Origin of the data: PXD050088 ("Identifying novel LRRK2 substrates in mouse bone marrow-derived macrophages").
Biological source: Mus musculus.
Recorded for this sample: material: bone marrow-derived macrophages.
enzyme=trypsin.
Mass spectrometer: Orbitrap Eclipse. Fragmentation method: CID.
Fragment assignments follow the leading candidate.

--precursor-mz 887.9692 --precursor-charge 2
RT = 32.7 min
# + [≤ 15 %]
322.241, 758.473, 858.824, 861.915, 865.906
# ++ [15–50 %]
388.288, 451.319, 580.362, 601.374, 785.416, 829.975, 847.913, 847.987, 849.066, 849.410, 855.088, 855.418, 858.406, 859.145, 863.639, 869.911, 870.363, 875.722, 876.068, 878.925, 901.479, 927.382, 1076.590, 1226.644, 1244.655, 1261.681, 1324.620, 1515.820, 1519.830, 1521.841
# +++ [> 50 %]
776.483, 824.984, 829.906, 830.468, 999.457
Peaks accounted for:
451.32 y1
580.36 y2
776.48 y4
1076.59 y7
999.46 b6
1324.62 b9
758.47 y4-H2O
601.37 b3-H3PO4
901.48 b6-H3PO4
1226.64 b9-H3PO4
Plausible peptides:
* (tmtpro)-RAS(ph)NGEPVEK(tmtpro)	0.90
PTMs: a TMTpro tag on the N-terminus, phosphorylation on S3 and a TMTpro tag on K10
Explained intensity: 26%
Stretches of unproven order: R1-S3, N4-E6, P7-V8